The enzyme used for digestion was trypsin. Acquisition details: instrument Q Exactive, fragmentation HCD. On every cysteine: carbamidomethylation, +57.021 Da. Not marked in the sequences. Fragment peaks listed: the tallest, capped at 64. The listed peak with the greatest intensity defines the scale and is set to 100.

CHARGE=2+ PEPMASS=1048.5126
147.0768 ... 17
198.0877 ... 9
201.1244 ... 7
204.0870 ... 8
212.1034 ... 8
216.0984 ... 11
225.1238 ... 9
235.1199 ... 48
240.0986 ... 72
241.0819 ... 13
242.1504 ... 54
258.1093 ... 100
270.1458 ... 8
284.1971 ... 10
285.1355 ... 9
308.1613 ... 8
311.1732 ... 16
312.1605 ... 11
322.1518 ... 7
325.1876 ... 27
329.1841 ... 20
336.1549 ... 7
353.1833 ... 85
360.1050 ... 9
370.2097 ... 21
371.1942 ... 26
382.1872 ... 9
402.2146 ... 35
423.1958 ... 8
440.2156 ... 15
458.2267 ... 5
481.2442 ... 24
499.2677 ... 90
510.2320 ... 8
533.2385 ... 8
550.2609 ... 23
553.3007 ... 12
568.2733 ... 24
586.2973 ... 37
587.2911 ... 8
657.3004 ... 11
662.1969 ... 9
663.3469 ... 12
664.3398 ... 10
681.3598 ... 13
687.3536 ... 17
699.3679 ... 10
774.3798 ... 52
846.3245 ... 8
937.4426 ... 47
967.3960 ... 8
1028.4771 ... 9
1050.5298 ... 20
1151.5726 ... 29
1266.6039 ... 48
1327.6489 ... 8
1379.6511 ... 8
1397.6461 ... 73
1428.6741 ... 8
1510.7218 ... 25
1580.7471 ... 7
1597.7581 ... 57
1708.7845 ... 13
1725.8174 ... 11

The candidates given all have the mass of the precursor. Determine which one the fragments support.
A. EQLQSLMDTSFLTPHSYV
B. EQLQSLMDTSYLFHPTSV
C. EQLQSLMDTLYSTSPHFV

C

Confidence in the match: 99%
Peak identities:
int QS-H2O 198.0877
int SL 201.1244
int QS 216.0984
int PH 235.1199
b2-H2O 240.0986
b2-NH3 241.0819
int QL 242.1504
b2 258.1093
int HF 285.1355
int LQS-H2O 311.1732
int SPH 322.1518
int LQS 329.1841
b3-H2O 353.1833
int QLQ 370.2097
b3 371.1942
int PHF 382.1872
y3 402.2146
b4-H2O 481.2442
y4 499.2677
b5-H2O 568.2733
y5 586.2973
b6-H2O 681.3598
y6 687.3536
b6 699.3679
y7 774.3798
y8 937.4426
b9-H2O 1028.4771
y9 1050.5298
y10 1151.5726
y11 1266.6039
y12 1397.6461
b13 1510.7218
b14 1597.7581
y15-NH3 1708.7845
y15 1725.8174